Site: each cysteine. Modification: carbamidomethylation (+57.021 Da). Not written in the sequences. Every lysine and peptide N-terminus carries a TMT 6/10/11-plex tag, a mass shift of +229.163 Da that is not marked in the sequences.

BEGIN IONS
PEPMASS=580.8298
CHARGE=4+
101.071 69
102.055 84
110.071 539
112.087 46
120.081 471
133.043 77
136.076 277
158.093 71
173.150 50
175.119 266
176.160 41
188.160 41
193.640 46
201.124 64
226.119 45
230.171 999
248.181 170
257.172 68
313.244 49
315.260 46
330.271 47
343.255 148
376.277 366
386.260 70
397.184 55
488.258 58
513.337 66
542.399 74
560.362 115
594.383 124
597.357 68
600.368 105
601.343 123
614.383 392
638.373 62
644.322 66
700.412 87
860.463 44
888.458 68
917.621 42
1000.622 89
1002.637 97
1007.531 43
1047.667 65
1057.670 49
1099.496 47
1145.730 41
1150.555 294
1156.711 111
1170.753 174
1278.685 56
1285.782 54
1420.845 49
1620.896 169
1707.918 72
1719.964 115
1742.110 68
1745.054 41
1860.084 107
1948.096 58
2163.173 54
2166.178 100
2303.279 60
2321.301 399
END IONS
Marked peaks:
- y1, 175.119
- y4, 488.258
- y5, 601.343
- y6, 700.412
- y7, 1057.670
- y8, 1170.753
- y9, 1285.782
- b1(2+), 193.640
- b3, 614.383
- b5, 888.458
- b7, 1150.555
- b9, 1620.896
- b10, 1719.964
- y1-NH3, 158.093
- b3-NH3, 597.357
- a5, 860.463
- immonium Q, 101.071
- immonium R-NH3, 112.087
- immonium F, 120.081
- immonium C(cam), 133.043
- cleaved tag, 230.171
Candidates:
1. RLDCNFDIKVLNAQR 99%
Modified residues: only the fixed ones | Bonds covered: 10 of 14 | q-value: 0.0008 | Residues the ladder does not order: L2-D3, C4-N5, N12-Q14

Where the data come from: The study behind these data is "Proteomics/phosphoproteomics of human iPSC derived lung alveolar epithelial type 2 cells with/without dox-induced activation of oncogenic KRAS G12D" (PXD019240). Taxonomy: Homo sapiens. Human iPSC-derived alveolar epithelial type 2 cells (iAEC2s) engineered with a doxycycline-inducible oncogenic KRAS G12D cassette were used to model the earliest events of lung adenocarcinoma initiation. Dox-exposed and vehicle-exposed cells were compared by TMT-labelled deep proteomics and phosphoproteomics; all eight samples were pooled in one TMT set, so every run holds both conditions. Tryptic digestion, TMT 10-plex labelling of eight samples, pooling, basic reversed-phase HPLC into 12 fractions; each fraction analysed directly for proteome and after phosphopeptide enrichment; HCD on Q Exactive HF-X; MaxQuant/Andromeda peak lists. Sample conditions: strain: iPSC line with NKX2-1 GFP and SFTPC tdTomato reporters; material: iPSC-derived alveolar epithelial type 2 cells; genotype: doxycycline-inducible KRAS G12D in AAVS1; extract: whole proteome; tmt mix: doxycycline vs vehicle. The proteins had been digested by trypsin. Run on Q Exactive HF-X. Fragment peaks have been charge-reduced to 1+ wherever their charge could be determined.